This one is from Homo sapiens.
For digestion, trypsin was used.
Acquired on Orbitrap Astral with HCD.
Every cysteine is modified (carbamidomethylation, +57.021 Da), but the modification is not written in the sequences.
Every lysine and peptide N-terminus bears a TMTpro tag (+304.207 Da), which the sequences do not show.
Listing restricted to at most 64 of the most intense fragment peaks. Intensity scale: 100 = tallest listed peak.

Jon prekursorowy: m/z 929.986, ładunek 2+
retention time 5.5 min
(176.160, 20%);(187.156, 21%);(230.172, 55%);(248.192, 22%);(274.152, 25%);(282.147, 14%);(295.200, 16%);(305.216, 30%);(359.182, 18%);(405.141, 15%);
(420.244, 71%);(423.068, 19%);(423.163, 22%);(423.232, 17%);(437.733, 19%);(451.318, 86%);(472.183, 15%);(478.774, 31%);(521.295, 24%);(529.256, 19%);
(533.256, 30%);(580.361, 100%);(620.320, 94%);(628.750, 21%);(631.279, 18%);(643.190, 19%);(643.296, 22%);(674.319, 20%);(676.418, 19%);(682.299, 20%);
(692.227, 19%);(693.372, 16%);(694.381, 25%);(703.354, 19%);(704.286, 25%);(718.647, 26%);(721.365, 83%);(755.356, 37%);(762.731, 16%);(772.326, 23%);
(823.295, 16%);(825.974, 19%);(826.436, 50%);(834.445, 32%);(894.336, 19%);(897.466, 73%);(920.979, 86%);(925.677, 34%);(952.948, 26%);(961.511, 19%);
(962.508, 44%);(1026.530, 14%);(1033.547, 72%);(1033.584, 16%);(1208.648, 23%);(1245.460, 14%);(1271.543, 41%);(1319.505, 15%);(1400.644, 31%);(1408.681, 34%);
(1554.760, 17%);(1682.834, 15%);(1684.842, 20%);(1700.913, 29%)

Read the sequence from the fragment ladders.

The precursor ion at m/z 929.986 carries charge 2+, so its neutral mass is 1857.957 Da.

y ladder (C-terminus first), start = water + proton (19.018):
y1 451.318: +432.300 = K(+304.21)
y2 580.361: +129.043 = E
y4 826.436: +246.075 = a gap, perhaps D + M
y5 897.466: +71.030 = A
Difference between MH+ and the last y ion: 961.50 = residues left unassigned

The b series is read from the N-terminus and starts from a proton (1.007):
b1 420.244: +419.237 = D with the terminal +304.21
b3 620.320: +200.076 = a gap, perhaps A + E
b4 721.365: +101.045 = T
b5 834.445: +113.080 = L/I
b6 962.508: +128.063 = Q
b7 1033.547: +71.039 = A

The steps fix D<gap 200.076>TLQA<gap 246.075>EK, where a mass stands for residues that they leave open. Read L as L or I.

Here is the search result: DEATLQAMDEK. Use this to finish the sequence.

Gap 200.076 -> EA (200.080)
Gap 246.075 -> MD (246.067)
Total: 1857.964 Da calculated, 1857.957 Da from the precursor.

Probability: 99%
Peak annotations: 305.216: tag ion, 420.244: b1, 451.318: y1, 521.295: a2, 580.361: y2, 620.320: b3, 693.372: a4, 703.354: b4-H2O, 721.365: b4, 826.436: y4, 834.445: b5, 897.466: y5, 920.979: p-H2O++, 962.508: b6, 1033.547: b7